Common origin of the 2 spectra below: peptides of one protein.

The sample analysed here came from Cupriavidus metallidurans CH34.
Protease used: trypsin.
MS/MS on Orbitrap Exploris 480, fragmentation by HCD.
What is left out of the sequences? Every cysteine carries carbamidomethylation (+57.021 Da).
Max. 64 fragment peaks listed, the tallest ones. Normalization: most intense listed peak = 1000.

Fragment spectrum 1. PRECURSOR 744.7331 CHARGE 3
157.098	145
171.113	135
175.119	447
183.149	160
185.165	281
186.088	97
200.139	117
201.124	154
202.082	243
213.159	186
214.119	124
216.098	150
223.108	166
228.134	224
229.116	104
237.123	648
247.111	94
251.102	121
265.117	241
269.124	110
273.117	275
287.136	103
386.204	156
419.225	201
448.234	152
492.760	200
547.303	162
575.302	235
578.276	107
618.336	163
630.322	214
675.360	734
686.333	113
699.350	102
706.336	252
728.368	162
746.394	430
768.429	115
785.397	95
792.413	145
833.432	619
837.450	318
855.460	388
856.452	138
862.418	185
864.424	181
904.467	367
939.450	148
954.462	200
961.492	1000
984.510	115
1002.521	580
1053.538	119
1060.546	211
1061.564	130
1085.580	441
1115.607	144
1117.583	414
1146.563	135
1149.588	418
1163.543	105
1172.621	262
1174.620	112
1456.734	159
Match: AGLKPSDVSFIGVGASAGAVAAMR (prob. 0.99)
Annotated peaks:
157.098,internal GV
171.113,internal GL
175.119,y1
214.119,internal GVG
216.098,internal GAS
228.134,internal VGA
287.136,internal GASA
419.225,b9-H2O^2
448.234,y4
492.760,b10-H2O^2
547.303,y5
618.336,y6
675.360,y7
746.394,y8
768.429,b8
833.432,y9
837.450,b9-H2O
855.460,b9
904.467,y10
961.492,y11
984.510,b10-H2O
1002.521,b10
1060.546,y12
1115.607,b11
1117.583,y13
1172.621,b12

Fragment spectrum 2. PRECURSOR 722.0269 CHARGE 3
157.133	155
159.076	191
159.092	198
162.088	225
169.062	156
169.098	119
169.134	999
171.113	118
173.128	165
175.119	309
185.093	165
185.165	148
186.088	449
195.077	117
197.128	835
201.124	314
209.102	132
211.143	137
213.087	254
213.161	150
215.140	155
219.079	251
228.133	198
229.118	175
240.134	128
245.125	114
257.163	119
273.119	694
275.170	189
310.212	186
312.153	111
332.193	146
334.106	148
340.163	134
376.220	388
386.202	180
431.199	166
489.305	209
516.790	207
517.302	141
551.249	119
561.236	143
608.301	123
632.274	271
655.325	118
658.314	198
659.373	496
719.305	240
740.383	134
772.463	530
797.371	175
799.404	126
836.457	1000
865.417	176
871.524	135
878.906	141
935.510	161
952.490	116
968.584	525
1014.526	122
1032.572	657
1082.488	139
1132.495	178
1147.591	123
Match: SGQIDAM(+15.99)ANLDPVISM(+15.99)LTQK (prob. 0.99)
Annotated peaks:
245.125,a3
257.163,y2-H2O
273.119,b3
275.170,y2
310.212,internal PVI
312.153,internal DPV
334.106,internal DAM(+15.99)
376.220,y3
386.202,b4
489.305,y4
516.790,y9^2
659.373,y6-CH4SO
719.305,b7
836.457,y7
871.524,y8-CH4SO
935.510,y8
1032.572,y9
1132.495,b11
1147.591,y10

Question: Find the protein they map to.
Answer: ABC-type transporter, periplasmic component (Rmet_2122, Q1LLH5).

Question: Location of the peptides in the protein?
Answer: AGLKPSDVSFIGVGASAGAVAAMR (164-187), SGQIDAMANLDPVISMLTQK (188-207).

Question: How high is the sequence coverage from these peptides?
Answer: 44 of 347 residues covered (13%).